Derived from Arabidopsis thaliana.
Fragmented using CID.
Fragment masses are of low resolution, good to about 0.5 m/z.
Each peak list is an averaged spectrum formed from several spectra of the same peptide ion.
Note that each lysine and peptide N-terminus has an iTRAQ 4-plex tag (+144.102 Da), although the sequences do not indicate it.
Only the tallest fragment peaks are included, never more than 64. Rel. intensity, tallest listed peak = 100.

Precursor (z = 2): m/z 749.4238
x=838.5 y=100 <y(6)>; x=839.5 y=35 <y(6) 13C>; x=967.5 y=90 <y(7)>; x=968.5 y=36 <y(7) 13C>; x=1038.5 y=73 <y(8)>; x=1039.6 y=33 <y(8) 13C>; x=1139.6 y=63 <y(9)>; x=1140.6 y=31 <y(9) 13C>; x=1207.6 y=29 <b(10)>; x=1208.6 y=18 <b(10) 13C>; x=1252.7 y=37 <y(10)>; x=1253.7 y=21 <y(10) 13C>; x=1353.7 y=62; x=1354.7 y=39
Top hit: TLTAEAESFLK (confidence 99%)
PTMs: only the fixed ones
Intensity explained: 85%
Bond coverage: 6 of 10
From protein: ATP synthase subunit alpha, chloroplastic (atpA, P56757)
Position in protein: 481-491
Protein's organism: Arabidopsis thaliana
Order not fixed by the main ion series: A6-L10